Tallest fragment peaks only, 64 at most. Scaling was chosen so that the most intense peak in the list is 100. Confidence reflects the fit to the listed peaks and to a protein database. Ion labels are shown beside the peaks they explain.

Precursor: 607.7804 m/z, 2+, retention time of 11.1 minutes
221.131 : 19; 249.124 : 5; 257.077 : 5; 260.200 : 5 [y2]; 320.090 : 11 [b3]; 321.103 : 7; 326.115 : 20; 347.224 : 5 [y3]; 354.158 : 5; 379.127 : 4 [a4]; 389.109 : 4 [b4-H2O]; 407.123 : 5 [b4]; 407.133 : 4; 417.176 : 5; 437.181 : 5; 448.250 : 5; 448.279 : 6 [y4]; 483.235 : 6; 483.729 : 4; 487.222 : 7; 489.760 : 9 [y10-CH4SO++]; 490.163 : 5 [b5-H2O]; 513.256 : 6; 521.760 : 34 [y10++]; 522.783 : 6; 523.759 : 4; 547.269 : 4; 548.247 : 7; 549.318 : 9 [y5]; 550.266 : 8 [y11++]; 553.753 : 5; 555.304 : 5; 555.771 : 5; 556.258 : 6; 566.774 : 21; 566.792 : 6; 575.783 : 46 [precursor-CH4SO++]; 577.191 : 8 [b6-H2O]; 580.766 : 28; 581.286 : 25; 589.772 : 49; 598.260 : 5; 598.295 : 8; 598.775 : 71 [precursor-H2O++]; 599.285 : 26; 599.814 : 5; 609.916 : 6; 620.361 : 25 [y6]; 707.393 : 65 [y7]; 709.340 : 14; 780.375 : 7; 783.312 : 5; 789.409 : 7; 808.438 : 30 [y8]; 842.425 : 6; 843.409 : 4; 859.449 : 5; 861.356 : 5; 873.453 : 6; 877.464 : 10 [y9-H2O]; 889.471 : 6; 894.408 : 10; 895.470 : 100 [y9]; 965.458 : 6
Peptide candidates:
  DGM(+15.99)STSATTSLK (confident, 99%)
Mods: oxidation on M3
Molecular formula: C47H83N13O22S
Calculated mass: 1213.5496 Da
Explained intensity: 53%
Residues whose order the peaks leave open: L11-K12

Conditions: Sampled organism(s): Bos taurus. Conditions of this sample: material: feces; setting: rewilded free-ranging herd, forest and coastal foraging; extract: microbial cell protein, in-gel tryptic digest. Protein cleavage by trypsin. Source instrument: timsTOF Pro.